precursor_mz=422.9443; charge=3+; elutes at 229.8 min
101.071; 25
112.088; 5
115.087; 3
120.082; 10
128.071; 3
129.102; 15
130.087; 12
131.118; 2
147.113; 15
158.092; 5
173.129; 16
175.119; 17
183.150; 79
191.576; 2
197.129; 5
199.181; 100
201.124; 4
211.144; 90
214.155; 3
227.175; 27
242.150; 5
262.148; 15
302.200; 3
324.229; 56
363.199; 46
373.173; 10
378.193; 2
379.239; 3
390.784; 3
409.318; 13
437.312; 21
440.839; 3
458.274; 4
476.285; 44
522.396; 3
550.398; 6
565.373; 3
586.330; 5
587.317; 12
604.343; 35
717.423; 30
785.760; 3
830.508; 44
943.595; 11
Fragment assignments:
199.181	a2
211.144	IP internal
183.150	IP-CO internal
324.229	b3
363.199	y3
476.285	y4
830.508	y7
604.343	y5
717.423	y6
227.175	b2
101.071	imm Q
437.312	b4
175.119	y1
262.148	y2
409.318	a4
587.317	y5-NH3
943.595	y8
550.398	b5
586.330	y5-H2O
242.150	LQ internal
112.088	imm R-NH3
158.092	y1-NH3
458.274	y4-H2O
565.373	PLLLQ internal
214.155	LQ-CO internal
Peptide call: LIPLLLQLTSR (0.99)
Chemical formula: C59H107N15O15; Order not fixed by the main ion series: none

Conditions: Source species: Homo sapiens. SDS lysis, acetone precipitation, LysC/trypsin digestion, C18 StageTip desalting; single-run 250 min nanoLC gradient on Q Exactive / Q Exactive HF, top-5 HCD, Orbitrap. The sample: material: cell line; strain: HEYA8. Protease used: trypsin. Fragmentation by HCD.